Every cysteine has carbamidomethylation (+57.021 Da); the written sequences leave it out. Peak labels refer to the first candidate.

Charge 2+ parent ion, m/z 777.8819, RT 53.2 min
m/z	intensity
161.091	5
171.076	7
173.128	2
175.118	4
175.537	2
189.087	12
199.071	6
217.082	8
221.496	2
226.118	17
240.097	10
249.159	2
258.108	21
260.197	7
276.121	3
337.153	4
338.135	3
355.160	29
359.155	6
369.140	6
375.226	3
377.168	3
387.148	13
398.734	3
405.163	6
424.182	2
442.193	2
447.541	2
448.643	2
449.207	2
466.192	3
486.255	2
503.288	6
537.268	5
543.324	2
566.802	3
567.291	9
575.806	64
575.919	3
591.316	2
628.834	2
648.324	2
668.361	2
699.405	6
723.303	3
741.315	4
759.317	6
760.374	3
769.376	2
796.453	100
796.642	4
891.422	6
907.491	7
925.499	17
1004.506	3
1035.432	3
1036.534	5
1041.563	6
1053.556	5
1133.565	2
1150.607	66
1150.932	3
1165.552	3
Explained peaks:
161.091,a2
171.076,b2-H2O
189.087,b2
199.071,SE-H2O internal
217.082,SE internal
226.118,PQ internal
258.108,b3-H2O
260.197,y2
276.121,b3
337.153,EPQ-H2O internal
355.160,EPQ internal
375.226,y3
377.168,a4
387.148,b4-H2O
398.734,y7++
405.163,b4
442.193,SEPQ internal
486.255,y4-NH3
503.288,y4
537.268,PPVQD internal
566.802,y10-H2O++
567.291,y10-NH3++
575.806,y10++
699.405,y6
741.315,b7-H2O
759.317,b7
769.376,parent-NH3++
796.453,y7
907.491,y8-H2O
925.499,y8
1036.534,y9-NH3
1053.556,y9
1133.565,y10-NH3
1150.607,y10
Likeliest peptide: STSEPQEPPVQDLK (0.99)
Explained intensity: 83%
Bond coverage: 10 of 13

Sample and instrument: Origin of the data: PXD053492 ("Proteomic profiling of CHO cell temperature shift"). Species of origin: Cricetulus griseus. Cells were lysed in RIPA buffer with sonication, then digested with trypsin by semi-automated SP3. Peptides were separated by nano C18 reversed-phase LC with a 150 min gradient and analysed by Orbitrap DDA (top 20 HCD) in positive mode. Sample details: strain: CHO-K1 (monoclonal antibody producing); material: cells; medium: SFM-II; treatment: temperature shift to 31 °C. enzyme=trypsin. The mass spectrometer used was Orbitrap Eclipse, with HCD as the fragmentation method.